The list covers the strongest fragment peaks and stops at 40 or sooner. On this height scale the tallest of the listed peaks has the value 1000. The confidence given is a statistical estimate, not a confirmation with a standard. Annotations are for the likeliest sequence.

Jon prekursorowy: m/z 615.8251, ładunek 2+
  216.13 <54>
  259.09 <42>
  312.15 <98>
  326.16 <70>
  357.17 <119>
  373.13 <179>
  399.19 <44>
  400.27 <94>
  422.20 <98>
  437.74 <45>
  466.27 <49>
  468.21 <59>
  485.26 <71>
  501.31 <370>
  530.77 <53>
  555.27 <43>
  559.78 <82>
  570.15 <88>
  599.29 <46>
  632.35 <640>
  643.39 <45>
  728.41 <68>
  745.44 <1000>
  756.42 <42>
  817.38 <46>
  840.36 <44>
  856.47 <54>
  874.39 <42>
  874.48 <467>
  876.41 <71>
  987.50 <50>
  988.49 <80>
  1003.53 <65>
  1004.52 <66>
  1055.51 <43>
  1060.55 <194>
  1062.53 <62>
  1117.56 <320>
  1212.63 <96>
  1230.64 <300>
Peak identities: 400.27 y3 +RPK, 501.31 y4 +T, 632.35 y5 +M, 745.44 y6 +L, 874.48 y7 +E, 437.74 y7++, 1003.53 y8 +E, 1060.55 y9 +G, 530.77 y9++, 1117.56 y10 +G, 357.17 b4, 599.29 b6 +EL, 987.50 b9 +MTR, 728.41 y6-NH3, 856.47 y7-H2O, 468.21 b5-H2O, 373.13 internal-GGEE
Best candidate: LGGEELMTRPK, 0.99
PTMs: none | Elemental formula: C52H91N15O17S | Mass error: -6.6 ppm | Bonds covered: 9 of 10 | Source protein: SPATA31 subfamily H member 1 (Spata31h1, A0A1W2P6U8) | Residues: 2031-2041 | Precursor neutral mass: 1229.636 Da | Order taken from the database: P10-K11

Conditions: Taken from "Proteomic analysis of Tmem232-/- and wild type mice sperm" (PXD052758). Biological source: Mus musculus. Recorded for this sample: material: sperm from caudal epididymis; time: 8 weeks old; multiplexed genotypes: Tmem232 knockout and wild type. The sample was digested using trypsin. These spectra were measured on timsTOF Pro. Fragment m/z values are singly charged equivalents where a charge could be assigned, and as recorded otherwise.